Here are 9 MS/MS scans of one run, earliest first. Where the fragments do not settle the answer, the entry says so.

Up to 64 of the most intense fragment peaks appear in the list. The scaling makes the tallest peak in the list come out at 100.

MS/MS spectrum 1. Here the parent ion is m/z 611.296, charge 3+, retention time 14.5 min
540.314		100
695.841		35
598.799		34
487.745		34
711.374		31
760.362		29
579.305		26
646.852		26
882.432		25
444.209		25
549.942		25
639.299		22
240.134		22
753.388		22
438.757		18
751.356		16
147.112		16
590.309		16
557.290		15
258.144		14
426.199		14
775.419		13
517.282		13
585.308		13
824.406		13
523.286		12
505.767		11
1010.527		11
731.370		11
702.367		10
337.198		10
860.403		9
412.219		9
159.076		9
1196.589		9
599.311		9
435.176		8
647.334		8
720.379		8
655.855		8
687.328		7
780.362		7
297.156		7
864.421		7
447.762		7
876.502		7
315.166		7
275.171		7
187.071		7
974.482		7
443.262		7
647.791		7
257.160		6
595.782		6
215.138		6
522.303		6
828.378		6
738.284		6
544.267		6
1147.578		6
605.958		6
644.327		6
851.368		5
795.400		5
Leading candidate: none found

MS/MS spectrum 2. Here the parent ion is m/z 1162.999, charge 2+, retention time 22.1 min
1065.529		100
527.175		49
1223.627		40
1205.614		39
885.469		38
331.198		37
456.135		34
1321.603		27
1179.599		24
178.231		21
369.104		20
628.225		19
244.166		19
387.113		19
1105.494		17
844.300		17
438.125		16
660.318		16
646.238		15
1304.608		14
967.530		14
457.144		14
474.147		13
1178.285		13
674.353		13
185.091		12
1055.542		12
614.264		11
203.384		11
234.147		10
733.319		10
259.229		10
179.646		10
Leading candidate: none found

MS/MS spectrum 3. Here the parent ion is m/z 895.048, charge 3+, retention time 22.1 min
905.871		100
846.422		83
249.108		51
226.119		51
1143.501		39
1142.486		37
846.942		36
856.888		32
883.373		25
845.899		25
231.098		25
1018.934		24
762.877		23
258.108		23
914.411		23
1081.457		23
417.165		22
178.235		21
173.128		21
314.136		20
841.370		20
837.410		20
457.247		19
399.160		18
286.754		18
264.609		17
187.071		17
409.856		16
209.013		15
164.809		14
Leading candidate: unassigned

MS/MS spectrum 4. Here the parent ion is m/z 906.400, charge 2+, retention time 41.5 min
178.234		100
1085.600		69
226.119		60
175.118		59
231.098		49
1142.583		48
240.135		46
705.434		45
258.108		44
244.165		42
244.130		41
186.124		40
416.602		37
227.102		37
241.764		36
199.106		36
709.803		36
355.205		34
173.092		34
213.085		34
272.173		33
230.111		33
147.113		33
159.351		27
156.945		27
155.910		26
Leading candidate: no peptide assigned

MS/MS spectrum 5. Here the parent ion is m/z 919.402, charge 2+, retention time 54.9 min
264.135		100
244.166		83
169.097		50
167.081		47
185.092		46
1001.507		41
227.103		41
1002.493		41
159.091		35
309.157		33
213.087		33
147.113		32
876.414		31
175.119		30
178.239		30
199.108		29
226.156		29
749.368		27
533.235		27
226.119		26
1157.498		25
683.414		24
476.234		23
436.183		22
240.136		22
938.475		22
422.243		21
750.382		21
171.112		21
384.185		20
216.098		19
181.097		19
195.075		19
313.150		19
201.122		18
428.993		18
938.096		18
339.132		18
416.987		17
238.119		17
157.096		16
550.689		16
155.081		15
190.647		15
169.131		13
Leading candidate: no reliable match

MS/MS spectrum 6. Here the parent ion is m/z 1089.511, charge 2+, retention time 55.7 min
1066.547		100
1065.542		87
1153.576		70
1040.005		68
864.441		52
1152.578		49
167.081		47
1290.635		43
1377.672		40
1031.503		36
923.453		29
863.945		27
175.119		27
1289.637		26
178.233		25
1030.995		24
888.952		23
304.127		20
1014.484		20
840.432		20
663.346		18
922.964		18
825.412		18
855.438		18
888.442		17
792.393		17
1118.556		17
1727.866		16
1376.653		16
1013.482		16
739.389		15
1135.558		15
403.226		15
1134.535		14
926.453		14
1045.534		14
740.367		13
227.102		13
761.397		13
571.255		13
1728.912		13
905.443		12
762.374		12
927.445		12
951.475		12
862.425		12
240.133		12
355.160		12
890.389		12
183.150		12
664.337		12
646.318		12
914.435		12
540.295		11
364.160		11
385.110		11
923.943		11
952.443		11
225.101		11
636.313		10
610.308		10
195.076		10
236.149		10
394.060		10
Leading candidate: not identified

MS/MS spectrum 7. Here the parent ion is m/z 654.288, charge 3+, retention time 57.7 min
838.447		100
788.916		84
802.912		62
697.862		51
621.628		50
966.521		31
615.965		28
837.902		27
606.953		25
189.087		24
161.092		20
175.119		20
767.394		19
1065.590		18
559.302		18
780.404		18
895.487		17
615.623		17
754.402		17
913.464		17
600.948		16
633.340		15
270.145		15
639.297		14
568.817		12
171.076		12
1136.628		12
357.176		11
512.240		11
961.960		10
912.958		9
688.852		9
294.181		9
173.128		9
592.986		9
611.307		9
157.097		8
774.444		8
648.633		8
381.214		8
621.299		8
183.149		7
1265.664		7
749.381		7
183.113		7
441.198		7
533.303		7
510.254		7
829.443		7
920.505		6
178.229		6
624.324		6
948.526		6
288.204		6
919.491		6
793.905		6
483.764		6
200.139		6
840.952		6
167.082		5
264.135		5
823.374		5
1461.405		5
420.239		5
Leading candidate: none found

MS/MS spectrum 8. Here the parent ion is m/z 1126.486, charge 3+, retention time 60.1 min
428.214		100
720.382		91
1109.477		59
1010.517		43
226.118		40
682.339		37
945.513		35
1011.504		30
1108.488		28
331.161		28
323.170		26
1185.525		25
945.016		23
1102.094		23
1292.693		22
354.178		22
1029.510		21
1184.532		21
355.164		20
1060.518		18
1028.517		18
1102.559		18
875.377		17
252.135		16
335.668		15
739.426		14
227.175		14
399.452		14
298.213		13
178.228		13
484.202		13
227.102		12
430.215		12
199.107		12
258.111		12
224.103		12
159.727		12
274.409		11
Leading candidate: no reliable match

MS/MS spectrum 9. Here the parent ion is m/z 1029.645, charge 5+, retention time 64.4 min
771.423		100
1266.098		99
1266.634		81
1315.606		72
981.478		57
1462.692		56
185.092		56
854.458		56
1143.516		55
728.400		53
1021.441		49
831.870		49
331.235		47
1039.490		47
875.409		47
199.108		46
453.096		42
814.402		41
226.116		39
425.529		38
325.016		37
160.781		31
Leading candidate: no peptide assigned

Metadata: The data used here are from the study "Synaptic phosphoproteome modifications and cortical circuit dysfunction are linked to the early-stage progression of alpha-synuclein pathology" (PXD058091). The biological source of the sample is Mus musculus. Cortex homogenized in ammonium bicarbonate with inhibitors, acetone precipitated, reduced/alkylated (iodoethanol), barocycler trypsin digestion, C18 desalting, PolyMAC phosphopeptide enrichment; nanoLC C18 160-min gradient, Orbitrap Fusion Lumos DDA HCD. Experimental condition: strain: C57; material: sensorimotor cortex homogenate; treatment: alpha-synuclein preformed fibrils; time: 3 months post-injection; extract: phosphopeptide enrichment (PolyMAC). Digestion of the proteins employed trypsin. Instrument and fragmentation method: Orbitrap Fusion Lumos, HCD.